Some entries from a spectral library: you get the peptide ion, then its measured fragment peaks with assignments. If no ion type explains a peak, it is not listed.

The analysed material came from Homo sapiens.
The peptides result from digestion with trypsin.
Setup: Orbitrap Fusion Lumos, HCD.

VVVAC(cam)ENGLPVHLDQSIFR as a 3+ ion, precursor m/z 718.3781
(110.071, 4) imm H
(120.081, 3) imm F
(133.043, 8) imm C(cam)
(143.118, 6) int(VA-CO)
(171.113, 6) int(VA)
(171.149, 70) a2+
(175.119, 7) y1+
(199.144, 67) b2+
(201.123, 3) int(SI)
(232.075, 6) int(AC(cam))
(270.181, 5) int(VVA)
(285.156, 4) int(NGL)
(290.081, 6) int(C(cam)E)
(298.212, 18) b3+
(301.114, 4) int(ENG)
(322.188, 4) y2+
(331.143, 7) int(VAC(cam))
(334.187, 4) int(PVH)
(369.250, 3) b4+
(404.124, 4) int(C(cam)EN)
(461.145, 7) int(C(cam)ENG)
(508.270, 20) y8++
(522.304, 4) y4+
(606.331, 35) y10++
(650.363, 23) y5+
(662.873, 4) y11++
(691.384, 9) y12++
(748.407, 11) y13++
(765.390, 19) y6+
(803.922, 5) y14-H2O++
(804.421, 6) y14-H2O++ iso1
(812.926, 10) y14++
(878.474, 23) y7+
(884.430, 4) y15-NH3++
(884.931, 5) y15-NH3++ iso1
(892.942, 19) y15++
(919.949, 6) y16-NH3++
(928.461, 26) y16++
(969.487, 4) y17-NH3++
(977.995, 22) y17++
(1015.533, 30) y8+
(1114.602, 5) y9+
(1211.654, 100) y10+
(1381.759, 5) y12+
(1495.804, 4) y13+
(1496.802, 4) y13+ iso1
Est. probability: 99%

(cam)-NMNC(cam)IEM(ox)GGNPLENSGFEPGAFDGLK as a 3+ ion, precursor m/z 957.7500
(120.081, 8) imm F
(144.077, 5) a1+
(147.113, 6) y1+
(172.072, 4) b1+
(183.149, 20) int(PL-CO)
(202.083, 4) int(NS)
(211.144, 11) int(PL)
(226.119, 6) int(PGA)
(229.093, 7) int(GGN)
(275.081, 6) int(NC(cam))
(275.117, 10) a2+
(303.112, 13) b2+
(317.218, 15) y3+
(340.187, 16) int(PLE)
(376.129, 6) int(M(ox)GGN)
(400.128, 7) b3-NH3+
(402.716, 5) y8++
(417.155, 9) b3+
(432.246, 11) y4+
(454.230, 8) int(NPLE)
(488.214, 20) int(PGAFD)
(517.206, 4) int(NC(cam)IE)
(541.262, 5) int(PLENS)
(560.159, 6) b4-NH3+
(577.186, 19) b4+
(579.315, 13) y5+
(650.351, 5) y6+
(690.272, 7) b5+
(707.376, 9) y7+
(786.416, 8) y8-H2O+
(804.426, 100) y8+
(819.313, 14) b6+
(915.460, 11) y9-H2O+
(933.469, 13) y9+
(966.347, 5) b7+
(1080.538, 8) y10+
(1137.558, 20) y11+
(1194.436, 10) b10+
(1224.591, 10) y12+
(1321.600, 5) y13-NH3+
(1338.634, 12) y13+
(1450.651, 4) y14-NH3+
(1467.675, 7) y14+
Est. probability: 90%